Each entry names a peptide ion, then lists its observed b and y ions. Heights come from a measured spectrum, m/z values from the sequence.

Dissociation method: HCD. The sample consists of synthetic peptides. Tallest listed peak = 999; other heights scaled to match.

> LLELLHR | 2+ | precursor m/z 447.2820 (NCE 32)
667.389|999 [y5], 538.346|411 [y4], 780.473|261 [y6], 227.175|253 [b2],
425.262|220 [y3], 175.119|203 [y1], 312.178|150 [y2], 356.218|96 [b3],
390.740|88 [y6++], 334.198|28 [y5++], 269.677|21 [y4++], 469.302|20 [b4],
719.445|2 [b6]

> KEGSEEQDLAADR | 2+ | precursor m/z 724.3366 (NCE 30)
1190.528|999 [y11], 545.304|658 [y5], 1319.571|583 [y12], 175.119|559 [y1],
788.390|383 [y7], 917.432|360 [y8], 903.369|323 [b8], 432.220|282 [y4],
1046.475|206 [y9], 361.183|198 [y3], 258.145|158 [b2], 1133.507|157 [y10],
1273.554|144 [b12], 531.241|103 [b5], 290.146|87 [y2], 1016.453|68 [b9],
1087.490|67 [b10], 315.166|61 [b3], 402.198|31 [b4], 1158.527|29 [b11]

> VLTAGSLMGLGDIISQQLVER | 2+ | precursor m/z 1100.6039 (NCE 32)
1427.785|999 [y13], 1257.680|947 [y11], 1558.826|702 [y14], 1428.777|502 [b15],
175.119|422 [y1], 859.463|343 [y7], 1085.631|332 [y9], 1758.942|272 [y16],
972.547|262 [y8], 1370.764|238 [y12], 213.160|228 [b2], 1200.658|198 [y10],
1671.910|188 [y15], 304.162|184 [y2], 772.431|140 [y6], 403.230|135 [y3],
644.373|132 [y5], 516.314|128 [y4], 529.298|109 [b6]